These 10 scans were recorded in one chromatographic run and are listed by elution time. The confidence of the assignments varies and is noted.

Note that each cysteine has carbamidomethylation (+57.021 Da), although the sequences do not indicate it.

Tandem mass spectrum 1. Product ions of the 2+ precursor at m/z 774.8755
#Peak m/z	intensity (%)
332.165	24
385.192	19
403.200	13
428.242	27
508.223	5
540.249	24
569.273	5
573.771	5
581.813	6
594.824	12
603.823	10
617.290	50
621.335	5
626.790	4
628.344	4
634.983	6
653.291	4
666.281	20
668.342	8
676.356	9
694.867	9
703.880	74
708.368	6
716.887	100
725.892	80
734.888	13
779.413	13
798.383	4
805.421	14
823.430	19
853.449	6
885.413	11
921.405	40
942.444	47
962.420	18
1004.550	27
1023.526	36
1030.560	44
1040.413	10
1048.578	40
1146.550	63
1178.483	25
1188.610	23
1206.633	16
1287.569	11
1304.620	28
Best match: PFSAPKPQTS[Phospho]PSPK (prob. 90%); PFSAPKPQT[Phospho]SPSPK (prob. 5%)
Elemental formula: C67H106N17O23P
Cleavages seen: 6 of 13
From protein: Adenylyl cyclase-associated protein 1 (CAP1, Q01518)
Residues: 299-312
Peaks accounted for, taking the likeliest candidate: {"332.165": "b3", "385.192": "b4-H2O", "403.200": "b4", "573.771": "y10^2", "603.823": "y12-H3PO4^2", "628.344": "b6", "653.291": "b12^2", "708.368": "b7-NH3", "725.892": "parent-H3PO4^2", "823.430": "y8-H3PO4", "853.449": "b8", "921.405": "y8", "1023.526": "b10-H3PO4", "1048.578": "y10-H3PO4", "1146.550": "y10", "1206.633": "y12-H3PO4", "1287.569": "b12-H2O", "1304.620": "y12"}

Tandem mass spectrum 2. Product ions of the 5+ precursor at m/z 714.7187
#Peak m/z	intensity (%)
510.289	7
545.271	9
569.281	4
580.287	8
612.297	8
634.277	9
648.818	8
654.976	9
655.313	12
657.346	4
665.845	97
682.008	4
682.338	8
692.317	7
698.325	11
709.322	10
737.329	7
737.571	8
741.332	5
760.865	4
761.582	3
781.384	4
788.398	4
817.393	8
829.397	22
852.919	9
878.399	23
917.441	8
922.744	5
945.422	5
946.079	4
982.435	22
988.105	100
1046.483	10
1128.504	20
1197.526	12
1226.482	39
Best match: NRPGLSYHYAHSHLAEEEGEDKEDS[Phospho]QPPTPV (prob. 80%); NRPGLSYHYAHSHLAEEEGEDKEDSQPPT[Phospho]PV (prob. 10%)
From protein: Zinc finger protein ubi-d4 (DPF2, Q92785)
Residues: 220-250
Peaks accounted for, taking the likeliest candidate: {"510.289": "y5", "545.271": "b14^3", "580.287": "b10^2", "648.818": "b11^2", "654.976": "b17^3", "655.313": "b17^3+i", "760.865": "b13^2", "788.398": "b7", "817.393": "b14^2", "852.919": "b15^2", "917.441": "b16^2", "1046.483": "b18^2"}

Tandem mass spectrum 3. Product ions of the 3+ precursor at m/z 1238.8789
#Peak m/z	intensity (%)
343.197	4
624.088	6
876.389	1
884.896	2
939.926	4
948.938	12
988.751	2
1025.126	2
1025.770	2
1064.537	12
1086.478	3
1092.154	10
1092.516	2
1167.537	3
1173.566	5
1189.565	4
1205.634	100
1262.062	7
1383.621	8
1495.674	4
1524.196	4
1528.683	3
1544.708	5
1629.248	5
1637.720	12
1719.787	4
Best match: RLLGPAPEDDGGHNDHSQPQASQDQDSHTLS[Phospho]PQV at M+1 (prob. 40%); RLLGPAPEDDGGHNDHSQPQASQDQDS[Phospho]HTLSPQV at M+1 (prob. 10%); RLLGPAPEDDGGHNDHSQPQASQDQDSHT[Phospho]LSPQV at M+1 (prob. 10%); other (prob. 40%)
Peaks accounted for, taking the likeliest candidate: {"343.197": "y3", "876.389": "b17-NH3^2", "884.896": "b17^2", "939.926": "b18-H2O^2", "948.938": "b18^2", "1064.537": "b10", "1262.062": "b24^2", "1383.621": "b26^2", "1495.674": "b28^2", "1544.708": "b15", "1719.787": "y16-H3PO4"}

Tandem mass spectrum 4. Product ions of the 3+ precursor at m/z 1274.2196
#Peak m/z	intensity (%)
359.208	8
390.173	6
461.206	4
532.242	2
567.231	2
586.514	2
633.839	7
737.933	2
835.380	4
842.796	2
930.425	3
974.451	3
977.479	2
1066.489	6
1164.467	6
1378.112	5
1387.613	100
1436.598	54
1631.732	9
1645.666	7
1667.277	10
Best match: NFQAATESVPNSGNIHN[Deamidated]GSLEQTEEPET[Phospho]SSHSPSR at M+1 (prob. 40%); NFQAATESVPN[Deamidated]SGNIHNGSLEQTEEPET[Phospho]SSHSPSR at M+1 (prob. 10%); NFQAATESVPNSGN[Deamidated]IHNGSLEQTEEPET[Phospho]SSHSPSR at M+1 (prob. 10%); other (prob. 40%)
Peaks accounted for, taking the likeliest candidate: {"359.208": "y3", "390.173": "b3", "461.206": "b4", "532.242": "b5", "930.425": "b9-H2O", "1066.489": "y10-H3PO4", "1164.467": "y10", "1387.613": "y26-H3PO4^2", "1436.598": "y26^2"}

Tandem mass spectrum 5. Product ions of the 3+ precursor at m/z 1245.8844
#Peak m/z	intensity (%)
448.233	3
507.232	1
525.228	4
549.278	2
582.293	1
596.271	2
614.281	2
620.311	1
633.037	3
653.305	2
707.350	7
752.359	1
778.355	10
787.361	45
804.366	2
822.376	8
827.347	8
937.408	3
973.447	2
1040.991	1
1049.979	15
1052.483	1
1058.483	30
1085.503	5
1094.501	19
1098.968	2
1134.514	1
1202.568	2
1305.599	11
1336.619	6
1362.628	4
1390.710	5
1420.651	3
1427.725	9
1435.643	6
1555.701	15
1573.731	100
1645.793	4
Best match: EEEEEERPGTSPPPAPGRSAASVENEPM[Oxidation]STS[Phospho]QKK at M+1 (prob. 20%); EEEEEERPGTSPPPAPGRSAASVENEPM[Oxidation]S[Phospho]TSQKK at M+1 (prob. 15%); RHYKEMLEDKPEDT[Phospho]ATFSGDDFSCVAPNVPLS (prob. 10%); EEEEEERPGTSPPPAPGRSAASVENEPM[Oxidation]ST[Phospho]SQKK at M+1 (prob. 10%); other (prob. 45%)
Peaks accounted for, taking the likeliest candidate: {"653.305": "y5-H2O", "973.447": "b18^2", "1052.483": "b20^2", "1134.514": "y21^2"}

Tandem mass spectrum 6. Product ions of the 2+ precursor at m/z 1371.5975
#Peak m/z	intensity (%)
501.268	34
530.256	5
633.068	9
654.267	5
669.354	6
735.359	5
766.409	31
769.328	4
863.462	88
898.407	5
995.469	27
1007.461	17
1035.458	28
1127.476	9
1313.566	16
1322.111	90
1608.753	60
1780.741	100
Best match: FDIYDPFHPTDEAYS[Phospho]PPPAPEQK at M+1 (prob. 80%); FDIYDPFHPT[Phospho]DEAYSPPPAPEQK at M+1 (prob. 10%)
From protein: Splicing factor, arginine/serine-rich 19 (SCAF1, Q9H7N4)
Residues: 225-247
Peaks accounted for, taking the likeliest candidate: {"501.268": "y4", "669.354": "y6", "766.409": "y7", "863.462": "y8", "898.407": "b7", "995.469": "y18-H3PO4^2", "1007.461": "a8", "1035.458": "b8", "1322.111": "parent-H3PO4^2", "1608.753": "y15-H3PO4", "1780.741": "b15-H3PO4"}

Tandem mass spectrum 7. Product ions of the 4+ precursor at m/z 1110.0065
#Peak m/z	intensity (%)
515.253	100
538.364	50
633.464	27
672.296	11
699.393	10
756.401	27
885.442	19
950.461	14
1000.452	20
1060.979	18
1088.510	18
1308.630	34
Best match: SCELFSIIDVDADQEPSQS[Phospho]PPRSEAVLQQEDEGALPENR at M+1 (prob. 40%); SCELFSIIDVDADQEPSQSPPRS[Phospho]EAVLQQEDEGALPENR at M+1 (prob. 10%); SCELFSIIDVDADQEPS[Phospho]QSPPRSEAVLQQEDEGALPENR at M+1 (prob. 10%); other (prob. 40%)
Peaks accounted for, taking the likeliest candidate: {"515.253": "y4", "756.401": "y7", "885.442": "y8", "950.461": "b8", "1000.452": "y9", "1308.630": "y24-H3PO4^2"}

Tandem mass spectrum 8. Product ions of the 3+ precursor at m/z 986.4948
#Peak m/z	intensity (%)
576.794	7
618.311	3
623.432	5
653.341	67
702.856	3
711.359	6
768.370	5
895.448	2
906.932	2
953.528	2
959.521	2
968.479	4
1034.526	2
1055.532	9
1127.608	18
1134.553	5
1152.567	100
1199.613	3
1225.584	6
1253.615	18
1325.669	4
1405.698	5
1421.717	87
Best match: IKDEPPPLS[Phospho]PAPLTPATPSSLDPFFSR (prob. 85%); other (prob. 15%)
Elemental formula: C133H206N31O43P
Cleavages seen: 8 of 26
From protein: E3 ubiquitin-protein ligase HUWE1 (HUWE1, Q7Z6Z7)
Residues: 3911-3937
Peaks accounted for: {"576.794": "y10^2", "618.311": "y11-H2O^2", "653.341": "y5", "702.856": "y13-NH3^2", "711.359": "y13^2", "768.370": "y6", "959.521": "b9-H3PO4", "968.479": "y8", "1055.532": "y9", "1127.608": "b11-H3PO4", "1134.553": "y10-H2O", "1152.567": "y10", "1225.584": "b11", "1253.615": "y11", "1421.717": "y13"}

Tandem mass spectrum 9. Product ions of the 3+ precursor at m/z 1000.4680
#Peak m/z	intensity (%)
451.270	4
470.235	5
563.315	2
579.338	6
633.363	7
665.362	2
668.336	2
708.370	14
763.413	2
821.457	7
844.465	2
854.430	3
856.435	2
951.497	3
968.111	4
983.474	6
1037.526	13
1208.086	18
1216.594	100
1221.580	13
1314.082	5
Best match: ICPVPPVSTVTGDENIS[Phospho]DSEIEQYLR at M+1 (prob. 80%); ICPVPPVSTVT[Phospho]GDENISDSEIEQYLR at M+1 (prob. 5%); other (prob. 15%)
From protein: Transcription factor IIIB 50 kDa subunit (BRF2, Q9HAW0)
Residues: 369-394
Peaks accounted for, taking the likeliest candidate: {"451.270": "y3", "470.235": "b4", "708.370": "y5", "763.413": "b7", "821.457": "y6", "951.497": "b9", "1037.526": "y8", "1221.580": "y10-H3PO4"}

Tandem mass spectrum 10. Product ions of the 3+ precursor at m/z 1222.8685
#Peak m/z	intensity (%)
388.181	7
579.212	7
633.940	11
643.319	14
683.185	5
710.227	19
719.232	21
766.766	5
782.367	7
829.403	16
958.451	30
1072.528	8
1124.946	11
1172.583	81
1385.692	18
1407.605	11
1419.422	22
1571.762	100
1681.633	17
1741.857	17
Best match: HDS[Phospho]EQDNSDNNTIFVQGLGENVTIESVADYFK at M+1 (prob. 50%); HDSEQDNS[Phospho]DNNTIFVQGLGENVTIESVADYFK at M+1 (prob. 30%); other (prob. 20%)
Peaks accounted for, taking the likeliest candidate: {"579.212": "b5-H3PO4", "710.227": "b12-H2O^2", "719.232": "b12^2", "766.766": "b13-H2O^2", "829.403": "y7", "958.451": "y8", "1172.583": "y10", "1385.692": "y12", "1571.762": "y14", "1741.857": "y16"}

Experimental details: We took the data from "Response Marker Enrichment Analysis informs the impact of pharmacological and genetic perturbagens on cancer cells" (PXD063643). Sample origin: Homo sapiens. Cells lysed in urea buffer, digested with trypsin beads, desalted on C18 plus carbon tips, phosphopeptides enriched with TiO2; label-free LC-MS/MS on a Q Exactive. The protease used was trypsin. The measurements were made on Q Exactive.